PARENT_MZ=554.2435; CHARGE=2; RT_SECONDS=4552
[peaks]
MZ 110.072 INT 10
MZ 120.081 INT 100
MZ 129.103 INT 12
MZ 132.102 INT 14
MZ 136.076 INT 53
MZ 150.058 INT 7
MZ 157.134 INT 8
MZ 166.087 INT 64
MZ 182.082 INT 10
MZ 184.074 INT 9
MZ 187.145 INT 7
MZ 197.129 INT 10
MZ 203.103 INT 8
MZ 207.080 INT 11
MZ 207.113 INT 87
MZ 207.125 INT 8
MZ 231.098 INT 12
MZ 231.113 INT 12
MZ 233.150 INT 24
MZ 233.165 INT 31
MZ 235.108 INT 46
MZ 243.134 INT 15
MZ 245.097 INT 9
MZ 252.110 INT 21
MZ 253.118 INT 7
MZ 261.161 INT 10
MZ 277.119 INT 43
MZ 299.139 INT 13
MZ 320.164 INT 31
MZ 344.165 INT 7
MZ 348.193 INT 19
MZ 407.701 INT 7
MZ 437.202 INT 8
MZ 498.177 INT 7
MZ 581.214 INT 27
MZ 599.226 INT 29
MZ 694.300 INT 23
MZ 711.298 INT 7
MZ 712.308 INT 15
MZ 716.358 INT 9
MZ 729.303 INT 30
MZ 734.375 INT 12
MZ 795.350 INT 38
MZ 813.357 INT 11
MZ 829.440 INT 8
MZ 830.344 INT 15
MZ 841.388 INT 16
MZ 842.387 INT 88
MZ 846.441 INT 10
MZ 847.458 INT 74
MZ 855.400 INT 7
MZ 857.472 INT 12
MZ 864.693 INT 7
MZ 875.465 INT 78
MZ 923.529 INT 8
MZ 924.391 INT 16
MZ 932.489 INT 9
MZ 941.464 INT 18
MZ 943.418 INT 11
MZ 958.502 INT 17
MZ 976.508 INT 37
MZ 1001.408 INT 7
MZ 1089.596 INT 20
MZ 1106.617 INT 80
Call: NHDMTLTEF (prob. 99%)
PTMs: none
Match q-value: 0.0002
Taxon: Homo sapiens
Interpreted peaks:
Imm-F: 120.08
y1: 166.09
y2-H2O: 277.12
b7-H2O: 795.35
b5: 599.23
b5-H2O: 581.21
b6-H2O: 694.30
b2: 252.11
b8-H2O: 924.39
b6: 712.31
b7: 813.36
Imm-H: 110.07
b4: 498.18

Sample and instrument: Taxonomy: Homo sapiens. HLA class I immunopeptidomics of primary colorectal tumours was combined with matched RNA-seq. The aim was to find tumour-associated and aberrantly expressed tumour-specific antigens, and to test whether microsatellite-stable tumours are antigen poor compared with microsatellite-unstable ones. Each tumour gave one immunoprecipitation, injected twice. Sample conditions: material: primary tumor tissue (colon); clinical group: colorectal adenocarcinoma; extract: HLA class I peptides (W6/32 immunoprecipitation). No protease was used to prepare these peptides. Note that the instrument was Orbitrap Ascend.